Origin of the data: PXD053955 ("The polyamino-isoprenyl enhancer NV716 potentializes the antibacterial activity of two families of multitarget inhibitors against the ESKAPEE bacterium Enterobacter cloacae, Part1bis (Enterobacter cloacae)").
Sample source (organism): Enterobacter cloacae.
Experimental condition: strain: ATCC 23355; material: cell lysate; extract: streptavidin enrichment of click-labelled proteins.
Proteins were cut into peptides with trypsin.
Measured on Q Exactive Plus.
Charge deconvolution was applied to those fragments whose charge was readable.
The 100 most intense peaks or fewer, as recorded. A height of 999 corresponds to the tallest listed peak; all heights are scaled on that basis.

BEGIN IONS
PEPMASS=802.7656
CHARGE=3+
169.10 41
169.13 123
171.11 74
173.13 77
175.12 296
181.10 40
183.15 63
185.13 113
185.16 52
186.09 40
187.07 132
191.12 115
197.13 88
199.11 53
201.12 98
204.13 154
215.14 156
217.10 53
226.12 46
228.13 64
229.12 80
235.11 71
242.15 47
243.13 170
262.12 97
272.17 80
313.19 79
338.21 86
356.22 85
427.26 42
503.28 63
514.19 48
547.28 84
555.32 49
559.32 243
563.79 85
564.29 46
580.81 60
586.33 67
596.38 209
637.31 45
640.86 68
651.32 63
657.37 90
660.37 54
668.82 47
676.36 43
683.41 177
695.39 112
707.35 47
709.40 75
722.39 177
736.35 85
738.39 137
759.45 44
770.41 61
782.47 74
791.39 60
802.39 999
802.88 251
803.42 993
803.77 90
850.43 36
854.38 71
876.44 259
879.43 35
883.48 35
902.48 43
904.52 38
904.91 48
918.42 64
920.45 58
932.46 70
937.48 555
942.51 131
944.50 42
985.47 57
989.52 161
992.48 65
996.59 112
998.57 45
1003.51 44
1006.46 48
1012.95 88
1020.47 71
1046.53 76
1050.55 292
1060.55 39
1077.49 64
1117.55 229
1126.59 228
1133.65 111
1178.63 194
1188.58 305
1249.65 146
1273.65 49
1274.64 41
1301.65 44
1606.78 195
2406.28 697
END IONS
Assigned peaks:
* 175.12 = y1+ +R
* 876.44 = y8+
* 989.52 = y9+ +L
* 1126.59 = y10+ +H
* 563.79 = y10++
* 1273.65 = y11+ +F
* 770.41 = b7+
* 996.59 = b9+ +LL
* 1133.65 = b10+ +H
* 640.86 = b11++ +F
* 709.40 = b12++ +H
* 2406.28 = parent+
Top hit: GRLDSIQLLHFHLGSQMANIR 0.90
Modifications: none; Molecular formula: C105H172N34O29S; Monoisotopic mass: 2405.2750 Da; Mass error: -0.0 ppm; Explained intensity: 18%; Cleavages seen: 7 of 20; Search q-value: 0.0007